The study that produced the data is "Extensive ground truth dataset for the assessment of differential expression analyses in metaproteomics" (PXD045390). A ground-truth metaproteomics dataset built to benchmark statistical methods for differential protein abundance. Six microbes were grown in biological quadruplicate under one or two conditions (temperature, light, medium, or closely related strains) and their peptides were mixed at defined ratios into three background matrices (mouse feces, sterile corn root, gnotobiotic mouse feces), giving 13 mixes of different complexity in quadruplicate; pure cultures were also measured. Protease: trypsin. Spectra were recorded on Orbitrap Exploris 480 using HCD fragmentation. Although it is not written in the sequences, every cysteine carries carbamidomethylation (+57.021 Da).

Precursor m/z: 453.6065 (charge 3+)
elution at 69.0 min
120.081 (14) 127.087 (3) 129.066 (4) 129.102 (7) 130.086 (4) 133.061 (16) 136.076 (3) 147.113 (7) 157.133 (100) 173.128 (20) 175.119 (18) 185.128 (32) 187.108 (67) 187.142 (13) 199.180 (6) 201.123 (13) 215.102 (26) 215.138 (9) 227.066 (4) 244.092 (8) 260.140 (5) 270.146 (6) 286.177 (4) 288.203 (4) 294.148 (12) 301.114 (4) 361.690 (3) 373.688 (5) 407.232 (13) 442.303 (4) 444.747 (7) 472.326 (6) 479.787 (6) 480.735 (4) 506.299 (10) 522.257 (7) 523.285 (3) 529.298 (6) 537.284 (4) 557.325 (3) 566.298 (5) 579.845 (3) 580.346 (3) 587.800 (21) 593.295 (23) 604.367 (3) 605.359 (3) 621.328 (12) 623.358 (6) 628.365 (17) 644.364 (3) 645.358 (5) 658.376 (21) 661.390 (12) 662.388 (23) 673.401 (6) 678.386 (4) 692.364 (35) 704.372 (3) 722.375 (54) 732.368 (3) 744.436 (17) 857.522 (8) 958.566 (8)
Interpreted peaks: 173.128 = a2; 175.119 = y1; 201.123 = b2; 270.146 = b3-H2O; 479.787 = y8(2+); 579.845 = y10(2+); 580.346 = y10(2+)+i; 623.358 = y11(2+); 673.401 = y5; 744.436 = y6; 857.522 = y7; 958.566 = y8
Call: LSSLTIAQELKR
Conf.: good, 90%
Formula: C59H107N17O19 | Cleavages seen: 7 of 11 | Measured neutral mass: 1357.798 Da | Residues whose order the peaks leave open: S3-L4, Q8-K11
Further peaks fit a co-eluting peptide: ALTDVLM(+15.99)K/2 at m/z 453.75, with 147.113 = y1; 185.128 = b2; 286.177 = b3; 294.148 = y2; 407.232 = y3; 506.299 = y4; 621.328 = y5; 722.375 = y6